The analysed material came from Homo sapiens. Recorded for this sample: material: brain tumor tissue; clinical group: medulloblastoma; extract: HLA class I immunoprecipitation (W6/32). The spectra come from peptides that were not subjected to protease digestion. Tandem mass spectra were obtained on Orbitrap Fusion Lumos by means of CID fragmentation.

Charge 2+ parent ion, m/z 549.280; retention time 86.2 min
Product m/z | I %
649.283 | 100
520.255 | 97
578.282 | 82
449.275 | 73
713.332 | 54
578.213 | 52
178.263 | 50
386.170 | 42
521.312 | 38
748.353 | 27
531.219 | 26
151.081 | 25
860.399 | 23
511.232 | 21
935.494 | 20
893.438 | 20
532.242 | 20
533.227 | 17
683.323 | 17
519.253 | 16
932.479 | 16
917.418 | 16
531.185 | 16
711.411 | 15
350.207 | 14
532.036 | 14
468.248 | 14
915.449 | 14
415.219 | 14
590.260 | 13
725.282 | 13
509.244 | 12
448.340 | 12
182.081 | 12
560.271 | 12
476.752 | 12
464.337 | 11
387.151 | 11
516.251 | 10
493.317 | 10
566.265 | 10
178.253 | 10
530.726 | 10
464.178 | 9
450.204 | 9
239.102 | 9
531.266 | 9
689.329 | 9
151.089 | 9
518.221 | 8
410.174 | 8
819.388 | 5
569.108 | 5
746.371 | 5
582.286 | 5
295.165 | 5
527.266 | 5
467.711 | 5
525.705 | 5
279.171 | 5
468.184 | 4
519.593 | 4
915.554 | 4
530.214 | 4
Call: GEAEYVVALF
Est. probability: 0.99
Calculated monoisotopic mass: 1096.5441 Da
Share of listed intensity explained: 21%
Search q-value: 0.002
Source protein: RNA helicase aquarius (AQR, O60306)
Protein's organism: Homo sapiens
Order not shown by the fragments: G1-E4, Y5-V6
Peak annotations: 279.17 = y2 +LF | 350.21 = y3 +A | 449.28 = y4 +V | 711.41 = y6 +YV | 387.15 = b4 | 649.28 = b6 +YV | 748.35 = b7 +V | 819.39 = b8 +A | 932.48 = b9 +L
Probably mixed in: YVM[Oxidation]VGFFGY (2+, m/z 549.75): 182.08 = y1 | 239.10 = y2 | 386.17 = y3 | 410.17 = b3 | 509.24 = b4 | 566.27 = b5 | 590.26 = y5 | 689.33 = y6 | 713.33 = b6 | 860.40 = b7 | 917.42 = b8